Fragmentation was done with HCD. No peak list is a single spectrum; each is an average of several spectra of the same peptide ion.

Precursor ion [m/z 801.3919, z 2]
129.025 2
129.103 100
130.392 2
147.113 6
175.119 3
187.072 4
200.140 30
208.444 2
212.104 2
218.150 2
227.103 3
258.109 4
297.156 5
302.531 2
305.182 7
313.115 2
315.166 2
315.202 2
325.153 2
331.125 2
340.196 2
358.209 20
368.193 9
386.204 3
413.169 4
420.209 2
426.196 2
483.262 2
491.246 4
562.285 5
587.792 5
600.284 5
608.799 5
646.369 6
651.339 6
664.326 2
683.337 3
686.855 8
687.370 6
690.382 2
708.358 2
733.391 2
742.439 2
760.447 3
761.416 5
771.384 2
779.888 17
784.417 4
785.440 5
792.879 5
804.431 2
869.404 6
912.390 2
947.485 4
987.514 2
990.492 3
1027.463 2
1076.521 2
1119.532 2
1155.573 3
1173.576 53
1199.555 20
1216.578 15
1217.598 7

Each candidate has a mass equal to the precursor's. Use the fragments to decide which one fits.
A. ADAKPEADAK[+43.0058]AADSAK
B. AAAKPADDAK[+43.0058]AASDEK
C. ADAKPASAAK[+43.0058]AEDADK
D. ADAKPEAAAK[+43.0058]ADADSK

A. For the b and y ions, the match counts are 19 for A, 1 for B, 9 for C and 12 for D.

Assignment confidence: 99%
Matched peaks:
129.103	y1-H2O
147.113	y1
187.072	b2
200.140	y2-H2O
218.150	y2
258.109	b3
305.182	y3
315.166	internal-DAK
358.209	a4
368.193	b4-H2O
386.204	b4
413.169	internal-PEAD
420.209	y4
426.196	b9-H2O²⁺
483.262	b5
491.246	y5
562.285	y6
600.284	y12-NH3²⁺
608.799	y12²⁺
664.326	y13-NH3²⁺
683.337	b7
708.358	y14²⁺
733.391	y7
792.879	parent-NH3²⁺
804.431	y8
869.404	b9
990.492	y10
1119.532	y11
1199.555	y12-NH3
1216.578	y12
1217.598	y12 isotope